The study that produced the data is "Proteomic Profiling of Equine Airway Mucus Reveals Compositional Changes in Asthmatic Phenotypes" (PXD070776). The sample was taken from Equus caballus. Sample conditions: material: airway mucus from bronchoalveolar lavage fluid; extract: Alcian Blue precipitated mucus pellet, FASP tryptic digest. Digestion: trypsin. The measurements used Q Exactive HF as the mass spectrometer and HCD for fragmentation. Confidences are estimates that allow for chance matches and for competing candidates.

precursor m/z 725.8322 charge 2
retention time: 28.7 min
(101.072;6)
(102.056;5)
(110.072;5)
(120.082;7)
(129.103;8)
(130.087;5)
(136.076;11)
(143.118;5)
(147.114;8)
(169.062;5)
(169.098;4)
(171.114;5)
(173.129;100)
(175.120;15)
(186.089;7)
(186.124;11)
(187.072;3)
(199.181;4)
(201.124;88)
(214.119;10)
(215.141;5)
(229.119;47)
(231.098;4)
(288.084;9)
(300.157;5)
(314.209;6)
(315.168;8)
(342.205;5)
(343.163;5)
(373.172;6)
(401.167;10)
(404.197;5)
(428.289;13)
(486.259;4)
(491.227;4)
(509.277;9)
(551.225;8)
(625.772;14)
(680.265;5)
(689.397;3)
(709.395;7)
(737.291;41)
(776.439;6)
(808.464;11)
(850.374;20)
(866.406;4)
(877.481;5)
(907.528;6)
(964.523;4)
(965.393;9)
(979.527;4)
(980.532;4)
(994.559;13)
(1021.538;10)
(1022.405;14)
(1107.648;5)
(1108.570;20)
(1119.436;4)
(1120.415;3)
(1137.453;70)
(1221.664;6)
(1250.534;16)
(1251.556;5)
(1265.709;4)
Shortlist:
#1 SLLN(deam)GDIGEC(cam)TDR (prob. 0.98)
Mods: deamidation on N4 and carbamidomethylation on C10
Elemental formula: C57H95N17O25S
Mass error: +6.4 ppm
Explained intensity: 65%
From protein: Thiol proteinase inhibitor (KNG1, A0A5F5PUE2)
Residues: 222-234
Measured neutral mass: 1449.650 Da
Ions assigned:
102.056: imm E
143.118: internal IG-CO
169.062: internal GE-H2O
171.114: internal IG
173.129: a2
175.120: y1
187.072: internal GE
201.124: b2
229.119: internal LN(deam)
288.084: internal N(deam)GD
300.157: internal IGE
314.209: b3
342.205: internal LLN(deam)
343.163: internal GDIG
401.167: internal LN(deam)GD
486.259: b5
551.225: y4
625.772: y11^2+
680.265: y5
737.291: y6
850.374: y7
965.393: y8
1119.436: y10-H2O
1120.415: y10-NH3
1137.453: y10
1250.534: y11